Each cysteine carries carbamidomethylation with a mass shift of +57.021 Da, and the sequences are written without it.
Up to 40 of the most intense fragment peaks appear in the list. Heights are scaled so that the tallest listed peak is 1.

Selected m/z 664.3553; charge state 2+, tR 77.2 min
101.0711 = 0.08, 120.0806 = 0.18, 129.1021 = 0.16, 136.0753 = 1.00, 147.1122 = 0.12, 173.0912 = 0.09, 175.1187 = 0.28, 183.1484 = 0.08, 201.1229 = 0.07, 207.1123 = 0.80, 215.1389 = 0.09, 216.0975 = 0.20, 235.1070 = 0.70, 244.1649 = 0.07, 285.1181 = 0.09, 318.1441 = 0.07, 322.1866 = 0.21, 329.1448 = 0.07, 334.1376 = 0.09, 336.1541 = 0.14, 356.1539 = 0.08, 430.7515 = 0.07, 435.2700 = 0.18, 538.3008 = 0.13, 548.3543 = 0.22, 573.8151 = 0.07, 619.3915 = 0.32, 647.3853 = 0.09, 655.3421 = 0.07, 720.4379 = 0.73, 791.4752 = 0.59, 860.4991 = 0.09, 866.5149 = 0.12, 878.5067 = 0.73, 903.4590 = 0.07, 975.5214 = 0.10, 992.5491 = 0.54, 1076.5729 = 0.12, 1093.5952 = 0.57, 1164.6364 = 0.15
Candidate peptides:
  YATNSATALIFR | firm
Formula: C60H94N16O18
Theoretical neutral mass: 1326.6932 Da
Error: +2.1 ppm
Bonds covered: 11 of 11
Source protein: Aspartyl aminopeptidase (AXG93_1712s1670, A0A176VZ18)
Protein positions: 523-534
Taxon: Marchantia polymorpha
Precursor neutral mass: 1326.696 Da
Order taken from the database: none
Marked peaks: 120.0806 immonium F | 136.0753 immonium Y | 173.0912 int. AT | 175.1187 y1 | 207.1123 a2 | 216.0975 int. TN | 235.1070 b2 | 318.1441 b3-H2O | 322.1866 y2 | 336.1541 b3 | 430.7515 y8-H2O++ | 435.2700 y3 | 538.3008 y10-H2O++ | 548.3543 y4 | 573.8151 y11-H2O++ | 619.3915 y5 | 655.3421 precursor-H2O++ | 720.4379 y6 | 791.4752 y7 | 860.4991 y8-H2O | 878.5067 y8 | 975.5214 y9-NH3 | 992.5491 y9 | 1076.5729 y10-NH3 | 1093.5952 y10 | 1164.6364 y11

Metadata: Sample origin: Marchantia polymorpha. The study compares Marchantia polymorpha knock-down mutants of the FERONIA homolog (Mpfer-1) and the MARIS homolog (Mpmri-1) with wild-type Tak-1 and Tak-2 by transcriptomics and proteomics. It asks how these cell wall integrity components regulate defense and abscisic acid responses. The sample: run type: fraction series; material: thallus with rhizoids; pooled conditions: Tak-1, Tak-2, Mpfer-1, Mpmri-1; extract: strong cation exchange fractionation; fraction: SCX fraction 6. Proteins were cut into peptides with trypsin. Setup: Q Exactive Plus, HCD.